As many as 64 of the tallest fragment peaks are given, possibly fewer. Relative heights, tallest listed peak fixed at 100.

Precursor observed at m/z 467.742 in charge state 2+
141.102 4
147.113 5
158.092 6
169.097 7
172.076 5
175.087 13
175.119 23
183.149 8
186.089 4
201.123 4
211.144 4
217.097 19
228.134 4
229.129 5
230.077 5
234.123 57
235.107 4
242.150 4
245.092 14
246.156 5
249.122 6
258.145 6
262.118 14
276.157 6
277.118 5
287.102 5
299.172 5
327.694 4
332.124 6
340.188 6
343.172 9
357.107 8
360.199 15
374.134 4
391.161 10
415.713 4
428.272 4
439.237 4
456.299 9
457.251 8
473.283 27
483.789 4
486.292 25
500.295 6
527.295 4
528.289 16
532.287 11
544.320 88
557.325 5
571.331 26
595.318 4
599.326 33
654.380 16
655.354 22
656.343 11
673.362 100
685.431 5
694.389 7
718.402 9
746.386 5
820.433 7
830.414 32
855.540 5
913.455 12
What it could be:
#1 NFEALNAR - 99%
Theoretical neutral mass: 933.4668 Da; Explained intensity: 53%; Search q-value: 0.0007
Fragment ions: 175.119 is y1; 246.156 is y2; 360.199 is y3; 473.283 is y4; 544.320 is y5; 673.362 is y6; 820.433 is y7; 262.118 is b2; 391.161 is b3; 158.092 is y1-NH3; 229.129 is y2-NH3; 343.172 is y3-NH3; 527.295 is y5-NH3; 655.354 is y6-H2O; 245.092 is b2-NH3; 374.134 is b3-NH3; 234.123 is a2; 186.089 is internal NA; 228.134 is internal LN; 249.122 is internal FE-CO; 277.118 is internal FE; 299.172 is internal ALN

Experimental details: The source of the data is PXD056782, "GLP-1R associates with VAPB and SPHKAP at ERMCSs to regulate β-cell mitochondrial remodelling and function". Species of origin: Rattus norvegicus. Digestion enzyme: trypsin. The instrument in this experiment was Q Exactive; ions were fragmented by HCD.